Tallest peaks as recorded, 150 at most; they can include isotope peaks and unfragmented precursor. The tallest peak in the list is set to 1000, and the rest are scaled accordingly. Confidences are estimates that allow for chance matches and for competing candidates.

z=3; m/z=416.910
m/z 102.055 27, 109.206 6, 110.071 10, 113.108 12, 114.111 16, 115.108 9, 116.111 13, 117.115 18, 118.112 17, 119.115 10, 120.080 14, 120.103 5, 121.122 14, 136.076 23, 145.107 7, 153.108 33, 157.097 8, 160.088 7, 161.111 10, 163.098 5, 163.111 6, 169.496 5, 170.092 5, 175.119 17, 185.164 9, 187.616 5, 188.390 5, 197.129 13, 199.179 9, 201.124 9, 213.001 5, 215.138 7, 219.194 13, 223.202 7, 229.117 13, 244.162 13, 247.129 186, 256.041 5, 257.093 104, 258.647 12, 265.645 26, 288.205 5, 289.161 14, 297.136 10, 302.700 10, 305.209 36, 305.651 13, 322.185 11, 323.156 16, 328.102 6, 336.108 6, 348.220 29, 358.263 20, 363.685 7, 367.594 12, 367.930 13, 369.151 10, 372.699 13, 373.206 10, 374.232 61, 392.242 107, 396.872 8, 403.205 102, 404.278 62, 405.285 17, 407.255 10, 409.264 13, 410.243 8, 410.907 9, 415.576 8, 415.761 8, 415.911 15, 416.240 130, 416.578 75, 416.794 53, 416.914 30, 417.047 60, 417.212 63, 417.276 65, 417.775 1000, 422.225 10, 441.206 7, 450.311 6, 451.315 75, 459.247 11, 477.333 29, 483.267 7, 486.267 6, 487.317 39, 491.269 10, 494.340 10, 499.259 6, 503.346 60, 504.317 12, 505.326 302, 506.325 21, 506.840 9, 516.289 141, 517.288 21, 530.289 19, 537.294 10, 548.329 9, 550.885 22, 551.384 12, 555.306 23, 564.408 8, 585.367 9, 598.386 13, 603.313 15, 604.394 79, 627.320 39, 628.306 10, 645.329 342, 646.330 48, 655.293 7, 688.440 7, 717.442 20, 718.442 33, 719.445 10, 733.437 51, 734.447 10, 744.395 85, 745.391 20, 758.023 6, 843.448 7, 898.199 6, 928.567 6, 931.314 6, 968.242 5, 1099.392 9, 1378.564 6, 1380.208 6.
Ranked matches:
#1 [+304.2054]-SLVELNNR: firm, 99%
Modifications: an iTRAQ 8-plex tag on the N-terminus | Molecular formula: C46[13C]7H93N16[15N]O17 | Calculated monoisotopic mass: 1247.7141 Da | Matched intensity: 37% | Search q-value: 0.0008 | From protein: Uncharacterized protein (PHATRDRAFT_45204, B7FWU1) | Organism: Phaeodactylum tricornutum | Order not shown by the fragments: none
Explained peaks: E immonium at 102.055, tag reporter at 113.108, tag reporter at 114.111, tag reporter at 115.108, tag reporter at 116.111, tag reporter at 117.115, tag reporter at 118.112, tag reporter at 119.115, tag reporter at 120.103, tag reporter at 121.122, y(1) at 175.119, internal VE-CO at 201.124, internal VE at 229.117, y(4)++ at 258.647, y(2) at 289.161, cleaved tag at 305.209, y(6)++ at 372.699, b(1) at 392.242, y(3) at 403.205, prec-H2O+++ at 410.907, a(2) at 477.333, b(2)-H2O at 487.317, y(4)-NH3 at 499.259, b(2) at 505.326, b(2) iso1 at 506.325, y(4) at 516.289, y(4) iso1 at 517.288, b(3) at 604.394, y(5)-H2O at 627.320, y(5)-NH3 at 628.306, y(5) at 645.329, y(5) iso1 at 646.330, b(4) at 733.437, b(4) iso1 at 734.447, y(6) at 744.395

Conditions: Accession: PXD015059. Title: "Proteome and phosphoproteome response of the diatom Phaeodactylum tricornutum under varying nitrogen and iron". The origin of the sample is Phaeodactylum tricornutum. Experimental condition: material: cells. Protein digestion was performed with trypsin. MS instrument: LTQ Orbitrap Velos.